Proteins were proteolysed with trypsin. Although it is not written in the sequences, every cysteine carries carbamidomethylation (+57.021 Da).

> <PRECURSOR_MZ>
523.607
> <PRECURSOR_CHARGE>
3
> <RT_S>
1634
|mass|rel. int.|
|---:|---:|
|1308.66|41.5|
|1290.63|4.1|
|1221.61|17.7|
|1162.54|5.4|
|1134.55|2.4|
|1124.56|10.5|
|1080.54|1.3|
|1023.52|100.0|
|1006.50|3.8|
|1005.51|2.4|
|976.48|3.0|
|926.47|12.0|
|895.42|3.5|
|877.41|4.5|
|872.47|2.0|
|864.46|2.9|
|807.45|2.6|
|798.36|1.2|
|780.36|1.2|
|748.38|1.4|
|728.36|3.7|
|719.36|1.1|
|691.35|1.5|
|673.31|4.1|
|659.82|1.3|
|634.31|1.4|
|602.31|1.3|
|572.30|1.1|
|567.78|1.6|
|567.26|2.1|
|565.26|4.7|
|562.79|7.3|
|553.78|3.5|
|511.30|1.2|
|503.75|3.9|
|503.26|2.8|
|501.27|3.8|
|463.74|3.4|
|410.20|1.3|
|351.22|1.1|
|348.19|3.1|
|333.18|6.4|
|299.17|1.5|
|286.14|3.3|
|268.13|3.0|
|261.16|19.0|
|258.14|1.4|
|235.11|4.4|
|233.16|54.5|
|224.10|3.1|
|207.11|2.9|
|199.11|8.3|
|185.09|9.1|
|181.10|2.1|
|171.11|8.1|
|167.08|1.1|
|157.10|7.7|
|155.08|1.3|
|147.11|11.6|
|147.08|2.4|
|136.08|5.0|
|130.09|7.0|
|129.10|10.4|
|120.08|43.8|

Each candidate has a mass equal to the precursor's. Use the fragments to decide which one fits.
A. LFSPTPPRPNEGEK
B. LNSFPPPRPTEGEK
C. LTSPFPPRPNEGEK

The answer is A. Matched b and y ions: 13 for A, 3 for B and 8 for C.

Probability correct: 0.99
What each peak is: 120.08 (imm(F)), 129.10 (y(1)-H2O), 130.09 (y(1)-NH3), 147.11 (y(1)), 157.10 (internal SP-CO), 167.08 (internal SP-H2O), 171.11 (internal PT-CO), 181.10 (internal PT-H2O), 185.09 (internal SP), 199.11 (internal PT), 207.11 (internal FS-CO), 233.16 (a(2)), 235.11 (internal FS), 258.14 (y(2)-H2O), 261.16 (b(2)), 268.13 (internal SPT-H2O), 286.14 (internal SPT), 333.18 (y(3)), 348.19 (b(3)), 351.22 (internal PPR), 463.74 (y(8)^2), 503.26 (y(9)-H2O^2), 503.75 (y(9)-NH3^2), 553.78 (y(10)-H2O^2), 562.79 (y(10)^2), 602.31 (y(11)-H2O^2), 673.31 (y(6)), 691.35 (internal PPRPNE), 719.36 (y(13)-H2O^2), 728.36 (y(13)^2), 926.47 (y(8)), 1005.51 (y(9)-H2O), 1006.50 (y(9)-NH3), 1023.52 (y(9)), 1124.56 (y(10)), 1221.61 (y(11)), 1290.63 (y(12)-H2O), 1308.66 (y(12))